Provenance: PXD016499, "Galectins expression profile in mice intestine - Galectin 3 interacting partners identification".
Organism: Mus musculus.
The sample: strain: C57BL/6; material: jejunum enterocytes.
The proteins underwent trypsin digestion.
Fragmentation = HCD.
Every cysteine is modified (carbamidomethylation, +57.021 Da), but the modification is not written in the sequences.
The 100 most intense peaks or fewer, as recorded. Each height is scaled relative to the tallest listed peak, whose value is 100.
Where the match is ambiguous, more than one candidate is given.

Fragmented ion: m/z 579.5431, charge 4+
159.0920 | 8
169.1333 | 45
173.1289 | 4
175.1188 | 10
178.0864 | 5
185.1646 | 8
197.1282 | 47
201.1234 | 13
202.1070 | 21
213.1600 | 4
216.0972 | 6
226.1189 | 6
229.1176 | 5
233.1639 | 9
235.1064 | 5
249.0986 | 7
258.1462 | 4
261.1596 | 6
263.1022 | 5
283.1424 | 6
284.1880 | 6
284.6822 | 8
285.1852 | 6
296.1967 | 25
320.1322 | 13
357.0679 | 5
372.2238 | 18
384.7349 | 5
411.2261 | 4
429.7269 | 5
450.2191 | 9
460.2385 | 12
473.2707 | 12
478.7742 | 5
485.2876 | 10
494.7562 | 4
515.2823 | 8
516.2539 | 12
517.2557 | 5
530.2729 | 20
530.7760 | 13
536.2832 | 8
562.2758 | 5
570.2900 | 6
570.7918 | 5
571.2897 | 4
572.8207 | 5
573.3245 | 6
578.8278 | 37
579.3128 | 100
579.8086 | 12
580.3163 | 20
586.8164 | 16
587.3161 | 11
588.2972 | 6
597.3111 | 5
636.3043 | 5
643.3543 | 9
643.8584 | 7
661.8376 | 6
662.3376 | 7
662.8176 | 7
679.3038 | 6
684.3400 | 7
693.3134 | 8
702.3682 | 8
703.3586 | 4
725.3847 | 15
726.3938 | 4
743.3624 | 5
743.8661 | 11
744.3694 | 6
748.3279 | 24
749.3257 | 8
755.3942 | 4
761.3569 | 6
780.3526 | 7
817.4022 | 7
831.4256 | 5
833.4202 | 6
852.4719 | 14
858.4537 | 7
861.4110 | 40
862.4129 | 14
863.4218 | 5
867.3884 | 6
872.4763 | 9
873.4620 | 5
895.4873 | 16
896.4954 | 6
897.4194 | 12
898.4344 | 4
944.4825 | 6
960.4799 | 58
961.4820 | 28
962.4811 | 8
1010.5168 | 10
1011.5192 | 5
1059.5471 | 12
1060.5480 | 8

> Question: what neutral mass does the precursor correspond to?
It is 2314.143 Da, since (m/z − 1.00728) × 4 gives that value.

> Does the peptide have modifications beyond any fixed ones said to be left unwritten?
None to report.

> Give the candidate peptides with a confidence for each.
  VEMLLHHQALLYSSGWSSEK 99%

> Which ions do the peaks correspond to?
  450.2191 y4
  636.3043 y5
  693.3134 y6
  780.3526 y7
  867.3884 y8
  229.1176 b2
  494.7562 b8++
  1059.5471 b9
  530.2729 b9++
  586.8164 b10++
  643.3543 b11++
  258.1462 y2-H2O
  831.4256 b15-H2O++
  201.1234 a2
  159.0920 immonium W
  530.7760 b9++ isotope
  587.3161 b10++ isotope
  643.8584 b11++ isotope
  1060.5480 b9 isotope

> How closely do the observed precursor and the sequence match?
Expected m/z 579.5427; deviation +0.7 ppm.